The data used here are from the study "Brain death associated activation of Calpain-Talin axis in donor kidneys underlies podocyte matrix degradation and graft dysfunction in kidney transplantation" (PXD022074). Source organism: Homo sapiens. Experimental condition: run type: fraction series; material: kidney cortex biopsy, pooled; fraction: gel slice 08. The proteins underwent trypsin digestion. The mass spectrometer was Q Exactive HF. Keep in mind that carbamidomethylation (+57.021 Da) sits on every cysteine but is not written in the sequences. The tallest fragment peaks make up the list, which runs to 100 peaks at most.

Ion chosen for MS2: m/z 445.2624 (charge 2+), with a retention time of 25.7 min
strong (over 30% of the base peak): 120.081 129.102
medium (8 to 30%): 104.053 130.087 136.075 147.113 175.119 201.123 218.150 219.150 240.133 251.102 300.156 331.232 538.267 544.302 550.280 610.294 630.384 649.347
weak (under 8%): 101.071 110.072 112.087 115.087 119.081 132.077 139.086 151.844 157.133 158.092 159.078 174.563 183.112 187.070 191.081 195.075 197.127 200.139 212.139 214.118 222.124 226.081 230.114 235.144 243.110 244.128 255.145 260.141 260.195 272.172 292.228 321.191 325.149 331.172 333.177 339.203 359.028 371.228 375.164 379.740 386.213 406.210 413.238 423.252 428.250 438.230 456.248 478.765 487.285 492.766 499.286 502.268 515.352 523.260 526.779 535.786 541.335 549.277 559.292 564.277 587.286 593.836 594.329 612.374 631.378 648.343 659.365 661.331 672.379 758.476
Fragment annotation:
- y1, 147.113
- y2, 218.150
- y3, 331.232
- y5, 515.352
- y6, 630.384
- y7, 758.476
- y7++, 379.740
- b2, 260.141
- b3, 375.164
- b5, 559.292
- b6, 672.379
- y1-H2O, 129.102
- y1-NH3, 130.087
- y2-H2O, 200.139
- y2-NH3, 201.123
- y6-H2O, 612.374
- y7-NH3++, 371.228
- internal DAI, 300.156
- internal DAII, 413.238
- internal KDAI, 428.250
- imm(M), 104.053
Best hit: MKDAIIAK (confidence 0.99)
Monoisotopic mass: 888.5103 Da
Precursor error: -0.0 ppm
Bond coverage: 6 of 7
Protein match: Programmed cell death 6-interacting protein (PDCD6IP, Q8WUM4)
Protein positions: 208-215
Protein's organism: Homo sapiens
Measured neutral mass: 888.510 Da